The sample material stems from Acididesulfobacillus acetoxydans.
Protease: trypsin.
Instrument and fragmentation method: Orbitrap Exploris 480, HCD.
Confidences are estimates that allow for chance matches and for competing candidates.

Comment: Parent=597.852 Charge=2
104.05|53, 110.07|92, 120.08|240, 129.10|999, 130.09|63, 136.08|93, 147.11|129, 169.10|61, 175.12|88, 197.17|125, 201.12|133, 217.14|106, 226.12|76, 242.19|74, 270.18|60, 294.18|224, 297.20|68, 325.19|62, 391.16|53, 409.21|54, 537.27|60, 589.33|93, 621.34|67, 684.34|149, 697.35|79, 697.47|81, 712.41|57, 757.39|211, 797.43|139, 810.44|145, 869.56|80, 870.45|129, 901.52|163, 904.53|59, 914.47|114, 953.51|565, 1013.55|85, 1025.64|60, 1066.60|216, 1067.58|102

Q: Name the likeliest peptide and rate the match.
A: KIGVIFQDFK 99%

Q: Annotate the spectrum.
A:
120.08  immonium F
129.10  y1-H2O
130.09  y1-NH3
147.11  y1
242.19  b2
270.18  int. IGV
294.18  y2
391.16  int. FQD
409.21  y3
537.27  y4
684.34  y5
797.43  y6
901.52  b8
953.51  y8
1066.60  y9

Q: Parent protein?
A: Cell division ATP-binding protein FtsE (ftsE, A0A8S0WDZ0), residues 80 to 89.

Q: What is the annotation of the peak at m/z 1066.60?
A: m/z 1066.60 = y9; the last 9 residues (IGVIFQDFK), charge 1+.

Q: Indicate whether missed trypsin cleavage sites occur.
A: 1 left uncut: after K1.

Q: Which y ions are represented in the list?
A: y1, y2, y3, y4, y5, y6, y8 and y9.